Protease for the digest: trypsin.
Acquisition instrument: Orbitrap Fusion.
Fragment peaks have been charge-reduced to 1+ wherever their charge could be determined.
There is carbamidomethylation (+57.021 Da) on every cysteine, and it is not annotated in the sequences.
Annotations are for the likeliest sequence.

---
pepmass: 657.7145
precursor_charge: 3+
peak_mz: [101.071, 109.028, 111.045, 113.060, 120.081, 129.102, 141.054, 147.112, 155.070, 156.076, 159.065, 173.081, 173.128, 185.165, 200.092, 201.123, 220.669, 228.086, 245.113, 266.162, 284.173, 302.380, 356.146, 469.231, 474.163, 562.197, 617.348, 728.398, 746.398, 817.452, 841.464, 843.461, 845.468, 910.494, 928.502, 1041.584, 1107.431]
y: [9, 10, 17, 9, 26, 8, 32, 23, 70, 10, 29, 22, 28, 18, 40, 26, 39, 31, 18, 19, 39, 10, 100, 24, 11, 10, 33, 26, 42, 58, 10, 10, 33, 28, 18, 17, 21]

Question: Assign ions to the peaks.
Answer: 147.112 (y1 +K); 284.173 (y2 +H); 617.348 (y5 +YGI); 817.452 (y7 +SL); 728.398 (b6); 841.464 (b7 +L); 928.502 (b8 +S); 1041.584 (b9 +L); 129.102 (y1-H2O); 266.162 (y2-H2O); 910.494 (b8-H2O)

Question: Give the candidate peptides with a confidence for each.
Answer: LRELSELSLLSLYGIHK - confident, 99%

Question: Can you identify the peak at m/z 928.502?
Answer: Ion: b8. m/z: 928.502. Corresponds to the first 8 residues (LRELSELS), charge 1+.

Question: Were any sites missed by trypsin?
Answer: 1, on the C-terminal side of R2.

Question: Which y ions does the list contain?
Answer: y1, y2, y5 and y7.

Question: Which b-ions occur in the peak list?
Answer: b6, b7, b8 and b9.